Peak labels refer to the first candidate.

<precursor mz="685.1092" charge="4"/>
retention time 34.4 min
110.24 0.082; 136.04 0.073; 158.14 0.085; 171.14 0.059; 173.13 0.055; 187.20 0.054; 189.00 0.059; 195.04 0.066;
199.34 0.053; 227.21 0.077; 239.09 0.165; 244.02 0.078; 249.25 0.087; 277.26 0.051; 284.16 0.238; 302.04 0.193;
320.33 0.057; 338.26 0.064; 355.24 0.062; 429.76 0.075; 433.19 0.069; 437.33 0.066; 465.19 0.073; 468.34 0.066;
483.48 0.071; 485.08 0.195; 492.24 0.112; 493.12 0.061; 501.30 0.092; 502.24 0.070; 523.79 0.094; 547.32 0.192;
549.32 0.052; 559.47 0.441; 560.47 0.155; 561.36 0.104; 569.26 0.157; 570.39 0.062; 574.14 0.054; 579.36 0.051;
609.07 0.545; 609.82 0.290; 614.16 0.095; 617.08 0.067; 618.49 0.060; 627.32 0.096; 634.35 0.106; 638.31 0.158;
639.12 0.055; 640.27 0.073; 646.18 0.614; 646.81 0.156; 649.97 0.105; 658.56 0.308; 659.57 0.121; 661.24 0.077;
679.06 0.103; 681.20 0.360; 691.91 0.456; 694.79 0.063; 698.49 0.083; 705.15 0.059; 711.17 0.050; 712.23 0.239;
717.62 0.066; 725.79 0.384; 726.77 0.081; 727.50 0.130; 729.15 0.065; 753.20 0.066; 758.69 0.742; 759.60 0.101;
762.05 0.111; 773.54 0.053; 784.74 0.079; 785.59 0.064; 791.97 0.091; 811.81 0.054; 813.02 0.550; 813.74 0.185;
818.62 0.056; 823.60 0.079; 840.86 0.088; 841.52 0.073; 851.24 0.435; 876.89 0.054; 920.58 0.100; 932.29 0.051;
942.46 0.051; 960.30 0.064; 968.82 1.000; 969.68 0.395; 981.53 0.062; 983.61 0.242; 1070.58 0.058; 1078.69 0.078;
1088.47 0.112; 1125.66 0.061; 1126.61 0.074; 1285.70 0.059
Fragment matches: 968.82 -> y18(2+), 758.69 -> y21(3+), 646.18 -> y18(3+), 813.02 -> y22(3+), 609.07 -> y11(2+), 691.91 -> y19(3+), 559.47 -> y10(2+), 725.79 -> y20(3+) or y6, 658.56 -> y12(2+), 712.23 -> b13(2+), 284.16 -> b3-18, 302.04 -> b3, 634.35 -> b12-18(2+), 840.86 -> y15(2+), 158.14 -> y1-17, 110.24 -> imm H, 465.19 -> b4, 136.04 -> imm Y, 171.14 -> b2-18, 1285.70 -> b12, 189.00 -> b2
Top candidate: STLYVTHPSAVEHVVPTGHPERPAR
Confidence: high
Modifications: none
Calculated monoisotopic mass: 2736.4096 Da
Precursor mass error: -0.7 ppm
Intensity explained: 45%
Bond coverage: 10 of 24
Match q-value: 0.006
Observed mass: 2736.408 Da
Order taken from the database: S1-T2, V5-T6, P8-A10, V11-E12, P16-R25

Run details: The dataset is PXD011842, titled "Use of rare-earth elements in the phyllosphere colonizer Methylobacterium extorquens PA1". Sample origin: Methylorubrum extorquens PA1. Cells lysed in 8 M urea by sonication, reduced with TCEP, alkylated with iodoacetamide, trypsin-digested, C18-desalted; nanoLC on a 50 cm EASY-Spray C18 column, Orbitrap Fusion DDA top-speed with HCD and ion-trap MS2. Sample details: strain: PA1; material: bacterial cells. Digestion enzyme: trypsin. Instrument and fragmentation method: Orbitrap Fusion, HCD. Low-resolution MS/MS; allow 0.5 m/z on fragment masses.